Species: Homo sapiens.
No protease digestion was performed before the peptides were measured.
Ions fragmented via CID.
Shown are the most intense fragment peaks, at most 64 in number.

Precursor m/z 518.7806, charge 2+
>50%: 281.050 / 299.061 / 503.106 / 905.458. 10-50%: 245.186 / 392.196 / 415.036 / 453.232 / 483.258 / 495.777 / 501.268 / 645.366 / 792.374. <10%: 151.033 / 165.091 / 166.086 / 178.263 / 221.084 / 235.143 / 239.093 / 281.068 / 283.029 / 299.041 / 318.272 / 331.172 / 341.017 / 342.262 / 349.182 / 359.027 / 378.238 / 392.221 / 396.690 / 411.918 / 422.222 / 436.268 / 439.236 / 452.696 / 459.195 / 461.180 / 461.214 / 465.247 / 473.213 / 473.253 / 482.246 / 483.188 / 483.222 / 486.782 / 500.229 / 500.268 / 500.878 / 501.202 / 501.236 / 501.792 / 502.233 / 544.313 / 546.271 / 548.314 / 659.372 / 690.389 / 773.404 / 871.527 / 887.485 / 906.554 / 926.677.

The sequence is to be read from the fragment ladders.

Precursor record: m/z 518.7806 | charge 2+ | neutral mass 1035.547 Da.

y series, C-terminal end first, starting from the mass of water plus a proton (19.018):
y2 245.186: +226.168 = a mass that would fit L/I + L/I
y3 392.221: +147.035 = M(+15.99)
y? 548.314: +156.093 = maybe R, or G + V; order not shown
y? 645.366: +97.052 = P
Delta mass, final y ion to intact peptide (MH+): 391.19 = a stretch that the mass alone does not identify

Start at 1.007 (a proton) and follow the b series from the N-terminus:
b? 392.196: +391.189 = a stretch that the mass alone does not identify
b? 546.271: +154.075 = maybe G + P; order not shown
b? 792.374: +246.103 = maybe M(+15.99) + V; order not shown
b? 905.458: +113.084 = L/I
The last b ion falls 113.09 short of MH+ minus water, which corresponds to L/I

Joining the ladders at b 546.271 and y 548.314: 57.02 = G
Joining the ladders at b 546.271 and y 392.221: 99.07 = V

The steps fix [391.189]PGVM[+15.9949]LL, where a mass stands for residues that they leave open. I and L are not distinguished.

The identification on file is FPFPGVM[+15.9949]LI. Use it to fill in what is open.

FPF accounts for the 391.189 gap (calc. 391.190).
Peptide mass: 1035.546 Da (calculated).

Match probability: 99%
Peak assignments: y2 (245.186), b3 (392.196), y3 (392.221), p-CH4SO 2+ (486.782), b5 (546.271), y5 (548.314), y6 (645.366), b7 (792.374), b8 (905.458)